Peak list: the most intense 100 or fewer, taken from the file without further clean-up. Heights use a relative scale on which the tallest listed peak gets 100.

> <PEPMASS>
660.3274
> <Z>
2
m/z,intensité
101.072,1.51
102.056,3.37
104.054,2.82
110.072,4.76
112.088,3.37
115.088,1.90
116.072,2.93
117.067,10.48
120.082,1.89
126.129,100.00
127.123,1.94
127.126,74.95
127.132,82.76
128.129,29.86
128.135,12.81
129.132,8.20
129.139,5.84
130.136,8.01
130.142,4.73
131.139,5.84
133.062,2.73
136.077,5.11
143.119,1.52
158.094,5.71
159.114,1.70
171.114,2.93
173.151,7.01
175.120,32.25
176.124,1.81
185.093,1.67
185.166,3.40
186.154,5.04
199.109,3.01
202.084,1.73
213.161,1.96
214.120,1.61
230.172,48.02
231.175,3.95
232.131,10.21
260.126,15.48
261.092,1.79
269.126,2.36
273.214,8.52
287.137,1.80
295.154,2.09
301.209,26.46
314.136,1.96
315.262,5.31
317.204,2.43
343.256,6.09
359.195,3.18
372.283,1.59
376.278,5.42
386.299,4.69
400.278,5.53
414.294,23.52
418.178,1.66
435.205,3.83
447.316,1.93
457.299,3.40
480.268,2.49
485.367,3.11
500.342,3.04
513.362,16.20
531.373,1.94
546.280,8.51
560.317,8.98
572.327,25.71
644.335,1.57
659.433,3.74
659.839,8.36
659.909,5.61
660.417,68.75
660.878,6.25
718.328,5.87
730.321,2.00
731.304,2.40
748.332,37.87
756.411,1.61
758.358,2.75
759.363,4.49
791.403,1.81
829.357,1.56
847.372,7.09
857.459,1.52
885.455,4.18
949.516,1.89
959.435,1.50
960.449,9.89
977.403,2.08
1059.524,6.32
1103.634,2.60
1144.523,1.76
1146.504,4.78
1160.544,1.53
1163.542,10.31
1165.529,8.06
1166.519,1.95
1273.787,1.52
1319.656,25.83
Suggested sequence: (+229.16)-INDPSEMER (0.98)
Calculated mass: 1318.6390 Da
Precursor error: +0.9 ppm
From protein: Phosphoenolpyruvate synthase (ppsA, Q0KA33)
Position in protein: 380-388
Taxon: Cupriavidus necator
Precursor neutral mass: 1318.640 Da
Specificity: one end was not made by the enzyme
Residues whose order the peaks leave open: P4-S5, M7-E8
Fragment ions:
- reporter ion, 126.13
- reporter ion, 127.13
- reporter ion, 127.13
- intact tag, 230.17
- y6, 748.33
- y1, 175.12
- reporter ion, 128.13
- precursor, 1319.66
- b3, 572.33
- reporter ion, 128.14
- reporter ion, 129.13
- reporter ion, 130.14
- b1, 343.26
- reporter ion, 129.14
- reporter ion, 131.14
- y1-NH3, 158.09
- a1, 315.26
- reporter ion, 130.14
- b6, 885.46
- intact tag M+1, 231.18
- y3, 435.21
- b2, 457.30
- E immonium, 102.06
- R-NH3 immonium, 112.09
- M immonium, 104.05
- y6-NH3, 731.30
- y8, 977.40
- y6-H2O, 730.32
- int(PSE), 314.14
- reporter ion, 127.12
- y1 M+1, 176.12
- y2-NH3, 287.14
- y3-NH3, 418.18
- b5, 756.41
- a6, 857.46

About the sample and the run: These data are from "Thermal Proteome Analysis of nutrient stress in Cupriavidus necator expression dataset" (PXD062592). The origin of the sample is Cupriavidus necator H16. The sample: strain: H16; material: cells. Digestion was done with trypsin. MS used: Q Exactive. Fragment m/z values are singly charged equivalents where a charge could be assigned, and as recorded otherwise.